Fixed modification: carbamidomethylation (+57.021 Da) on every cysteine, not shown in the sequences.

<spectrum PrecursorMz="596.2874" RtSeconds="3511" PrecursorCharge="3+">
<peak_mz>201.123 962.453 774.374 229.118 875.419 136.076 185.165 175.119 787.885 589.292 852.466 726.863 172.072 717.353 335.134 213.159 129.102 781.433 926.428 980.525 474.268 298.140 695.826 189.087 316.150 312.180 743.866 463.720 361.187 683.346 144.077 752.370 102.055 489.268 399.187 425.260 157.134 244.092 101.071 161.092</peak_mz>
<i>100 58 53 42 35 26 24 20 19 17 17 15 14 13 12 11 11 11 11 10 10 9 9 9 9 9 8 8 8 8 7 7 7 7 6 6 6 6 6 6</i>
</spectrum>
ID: NGYSAENAQANELLHR
Reliability: very strong, 99%
Modified residues: none | Calculated mass: 1785.8394 Da | Precursor mass error: +0.5 ppm | Cleavages seen: 9 of 15 | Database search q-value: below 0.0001 | Observed mass: 1785.840 Da | Residues the ladder does not order: N1-G2, A5-A8, N11-L13
What each peak is: immonium Q 101.071, immonium E 102.055, immonium Y 136.076, a2 144.077, b2 172.072, y1 175.119, y2 312.180, b3 335.134, y3 425.260, y12 2+ 683.346, y13 2+ 726.863, y6 781.433, y7 852.466, y8 980.525
Probable second peptide in the scan: DLSTGQDLADR [z=2] - b2 229.118, b3 316.150, y4 474.268, y5 589.292, y6 717.353, y7 774.374, y8 875.419, y9 962.453

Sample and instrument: Enzyme used for proteolysis: trypsin. The measurements used Orbitrap Exploris 480 as the mass spectrometer and HCD for fragmentation.